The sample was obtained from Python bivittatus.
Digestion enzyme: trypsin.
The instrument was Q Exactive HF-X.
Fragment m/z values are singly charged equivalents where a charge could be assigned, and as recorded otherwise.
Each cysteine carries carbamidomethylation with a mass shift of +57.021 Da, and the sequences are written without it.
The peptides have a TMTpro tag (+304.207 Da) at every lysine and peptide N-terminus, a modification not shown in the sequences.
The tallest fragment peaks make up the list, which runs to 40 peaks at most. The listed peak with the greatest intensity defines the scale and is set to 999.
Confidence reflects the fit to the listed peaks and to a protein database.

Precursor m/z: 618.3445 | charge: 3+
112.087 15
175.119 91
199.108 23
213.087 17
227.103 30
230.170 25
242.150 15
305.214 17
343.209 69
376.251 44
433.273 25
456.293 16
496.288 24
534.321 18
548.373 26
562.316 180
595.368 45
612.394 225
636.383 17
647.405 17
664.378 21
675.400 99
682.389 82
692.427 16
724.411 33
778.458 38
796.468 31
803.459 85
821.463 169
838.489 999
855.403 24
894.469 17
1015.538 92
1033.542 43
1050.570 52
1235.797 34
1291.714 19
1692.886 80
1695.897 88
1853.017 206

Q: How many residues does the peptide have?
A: Its length is 14 residues.

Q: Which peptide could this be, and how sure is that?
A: AGELQPDPELRPAR
Assignment confidence: 0.99

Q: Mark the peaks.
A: y7 838.49 | y5 612.39 | p 1853.02 | b3 562.32 | y7-NH3 821.46 | b4 675.40 | b7 1015.54 | y1 175.12 | b5 803.46 | y3 343.21 | y9 1050.57 | y5-NH3 595.37 | b1 376.25 | y9-NH3 1033.54 | y6-NH3 724.41 | int(PE) 227.10 | b2 433.27 | int(PELR) 496.29 | int(PE-CO) 199.11 | int(PELRPA) 664.38 | y11 1291.71 | a3 534.32 | cleaved tag 305.21 | a4 647.41 | int(PD) 213.09 | Imm-R-NH3 112.09 | int(LQ) 242.15

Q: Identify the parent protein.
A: D-amino-acid oxidase (DAO, A0A9F2WI20), residues 186 to 199.

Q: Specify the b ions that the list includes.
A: b1, b2, b3, b4, b5 and b7.

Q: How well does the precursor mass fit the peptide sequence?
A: Computed m/z 618.3449, giving -0.6 ppm error.